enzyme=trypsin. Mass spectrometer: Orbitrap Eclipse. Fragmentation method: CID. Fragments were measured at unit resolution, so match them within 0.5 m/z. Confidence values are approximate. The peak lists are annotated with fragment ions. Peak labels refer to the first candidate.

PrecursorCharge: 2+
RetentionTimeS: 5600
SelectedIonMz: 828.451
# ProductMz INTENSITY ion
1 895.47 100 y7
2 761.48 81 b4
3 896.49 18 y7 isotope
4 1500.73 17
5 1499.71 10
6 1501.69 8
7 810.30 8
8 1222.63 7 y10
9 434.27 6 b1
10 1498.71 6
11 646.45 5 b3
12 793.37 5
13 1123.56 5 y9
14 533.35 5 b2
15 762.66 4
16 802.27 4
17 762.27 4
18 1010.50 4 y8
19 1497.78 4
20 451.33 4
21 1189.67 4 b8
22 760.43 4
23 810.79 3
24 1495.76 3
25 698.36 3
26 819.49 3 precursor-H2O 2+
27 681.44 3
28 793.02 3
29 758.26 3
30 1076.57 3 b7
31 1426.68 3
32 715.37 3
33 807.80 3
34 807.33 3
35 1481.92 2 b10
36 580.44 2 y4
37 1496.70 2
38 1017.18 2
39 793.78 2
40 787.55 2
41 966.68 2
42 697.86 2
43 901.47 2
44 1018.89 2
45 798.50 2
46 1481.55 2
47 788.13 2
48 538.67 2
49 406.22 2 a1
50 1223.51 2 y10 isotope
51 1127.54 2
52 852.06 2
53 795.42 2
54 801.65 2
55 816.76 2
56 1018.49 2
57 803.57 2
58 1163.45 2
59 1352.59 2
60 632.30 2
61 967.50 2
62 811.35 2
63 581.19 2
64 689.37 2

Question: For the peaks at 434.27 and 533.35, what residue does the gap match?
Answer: The step is 99.08; valine (V) has residue mass 99.07 and matches it.

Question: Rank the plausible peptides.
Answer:
1) (+304.21)-EVLDPFALYER (confidence 0.99)

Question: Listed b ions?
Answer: b1, b2, b3, b4, b7, b8 and b10.